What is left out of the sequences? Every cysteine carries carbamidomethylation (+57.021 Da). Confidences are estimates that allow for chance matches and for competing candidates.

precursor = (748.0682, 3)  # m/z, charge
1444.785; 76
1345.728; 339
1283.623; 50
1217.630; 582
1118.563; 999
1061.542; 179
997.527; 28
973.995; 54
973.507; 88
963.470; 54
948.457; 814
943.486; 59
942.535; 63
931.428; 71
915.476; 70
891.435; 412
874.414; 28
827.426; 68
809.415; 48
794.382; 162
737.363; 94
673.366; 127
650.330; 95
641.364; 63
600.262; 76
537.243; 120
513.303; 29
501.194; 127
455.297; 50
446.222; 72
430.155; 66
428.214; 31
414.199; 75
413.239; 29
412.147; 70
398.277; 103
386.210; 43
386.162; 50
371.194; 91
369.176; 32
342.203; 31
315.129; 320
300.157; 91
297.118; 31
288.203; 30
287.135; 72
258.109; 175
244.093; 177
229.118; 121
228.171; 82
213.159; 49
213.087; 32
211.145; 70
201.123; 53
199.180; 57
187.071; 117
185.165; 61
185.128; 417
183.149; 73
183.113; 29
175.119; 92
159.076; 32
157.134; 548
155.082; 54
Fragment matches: 175.119 (y_1) | 537.243 (y_4) | 650.330 (y_5) | 737.363 (y_6) | 794.382 (y_7) | 891.435 (y_8) | 446.222 (y_8++) | 948.457 (y_9) | 1061.542 (y_10) | 1118.563 (y_11) | 1217.630 (y_12) | 1345.728 (y_13) | 673.366 (y_13++) | 1444.785 (y_14) | 915.476 (y_19++) | 185.128 (b_2) | 413.239 (b_4) | 874.414 (y_8-NH3) | 931.428 (y_9-NH3) | 157.134 (a_2) | 155.082 (internal GP) | 159.076 (internal DA-CO) | 183.113 (internal SI-H2O) | 187.071 (internal DA) | 201.123 (internal SI) | 228.171 (internal VK) | 229.118 (internal ID) | 244.093 (internal DAG) | 258.109 (internal ADA) | 300.157 (internal IDA) | 315.129 (internal DAGA) | 342.203 (internal LID) | 398.277 (internal AVKV)
Ranked matches:
1. ALIDAGADAVKVGIGPGSICTTR (prob. 0.99)
PTMs: only the fixed ones; Chemical formula: C95H164N28O32S; Theoretical neutral mass: 2241.1787 Da; Explained intensity: 79%; Bonds covered: 14 of 22; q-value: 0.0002; Measured neutral mass: 2241.183 Da

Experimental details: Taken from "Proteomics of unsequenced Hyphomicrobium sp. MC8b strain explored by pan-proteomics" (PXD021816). Origin (species): Hyphomicrobium sp. MC8b. The sample: strain: MC8b; material: cells; medium: mineral minimal medium; time: exponential phase; genome: PRJEB40967. Enzyme: trypsin. Tandem mass spectra were obtained on Q Exactive HF.